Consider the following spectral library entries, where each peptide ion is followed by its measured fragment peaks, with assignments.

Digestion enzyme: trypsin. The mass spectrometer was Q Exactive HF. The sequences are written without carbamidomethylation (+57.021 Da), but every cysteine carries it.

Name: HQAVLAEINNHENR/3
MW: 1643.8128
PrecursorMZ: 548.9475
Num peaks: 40
120.08 23
129.10 56
130.09 18
136.08 20
143.12 28 int(AV-CO)
147.11 27
155.09 77
171.11 36 int(AV)
173.13 21
175.12 48 y(1)
185.13 19 int(LA)
200.10 31 int(QA)
201.09 18 int(AE)
239.10 52
248.11 18 b(2)-H2O
249.10 47 b(2)-NH3
266.12 100 b(2)
278.14 24 y(4)++
284.20 27 int(AVL)
285.13 25
289.16 51 y(2)
299.17 19 int(QAV)
337.16 29 b(3)
379.21 19
383.67 16 y(6)-NH3++
418.21 48 y(3)
436.23 46 b(4)
448.72 23 y(7)++
543.61 23
555.26 38 y(4)
605.81 19 b(11)-NH3++
620.36 36 b(6)
669.31 43 y(5)
749.40 45 b(7)
766.33 28 y(6)-NH3
783.35 83 y(6)
896.43 38 y(7)
1025.47 34 y(8)
1096.51 36 y(9)
1209.60 20 y(10)
Confidence in the match: secure, 99%

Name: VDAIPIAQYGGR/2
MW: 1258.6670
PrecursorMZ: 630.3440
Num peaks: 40
95.72 5
95.83 3
97.19 5
110.07 3
120.08 4
129.10 6
130.09 3
136.08 5 Imm-Y
147.11 4
157.13 11 int(AI-CO)
169.10 3
169.13 3
171.11 4
175.12 7 y(1)
183.15 19 int(IP-CO)
185.13 4 int(AI)
185.16 2
187.11 4 a(2)
197.13 3
199.18 4
211.14 9 int(IP)
215.10 60 b(2)
258.15 6 a(3)
282.18 3 int(AIP)
286.14 83 b(3)
289.16 3 y(3)
300.16 3 int(DAI)
353.22 6
371.23 10
390.70 4
410.24 4 int(PIAQ)
431.23 11 y(8)++
452.23 4 y(4)
580.29 3 y(5)
651.32 19 y(6)
764.41 5 y(7)
780.40 7
844.43 4 y(8)-NH3
861.46 100 y(8)
976.52 4
Confidence in the match: secure, 99%

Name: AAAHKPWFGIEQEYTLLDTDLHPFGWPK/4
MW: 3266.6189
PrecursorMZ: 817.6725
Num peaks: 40
226.15 14 y(2)-H2O
228.13 13
240.10 20 int(EQ-H2O)
243.13 15 int(IE)
244.17 65 y(2)
258.11 21 int(EQ)
265.12 15 int(YT)
274.14 12
323.18 19 a(4)
351.18 28 b(4)
432.22 27
460.24 16
479.27 32 b(5)
483.75 14 b(9)++
488.23 20 int(PWFG)
526.30 39
540.29 15 b(10)++
599.31 13 y(10)++
604.82 15 b(11)++
656.82 18 y(11)++
668.84 20 b(12)++
713.36 31 y(12)++
731.39 100 y(6)
733.37 23 b(13)++
769.90 18 y(13)++
820.43 17 y(14)++
868.45 20 y(7)
901.96 14 y(15)++
909.48 16 b(8)
962.47 14
966.49 21 b(9)
981.53 19 y(8)
1069.48 12
1079.58 17 b(10)
1096.56 12 y(9)
1197.61 22 y(10)
1208.61 15 b(11)
1312.63 45 y(11)
1425.72 29 y(12)
1538.79 12 y(13)
Confidence in the match: secure, 99%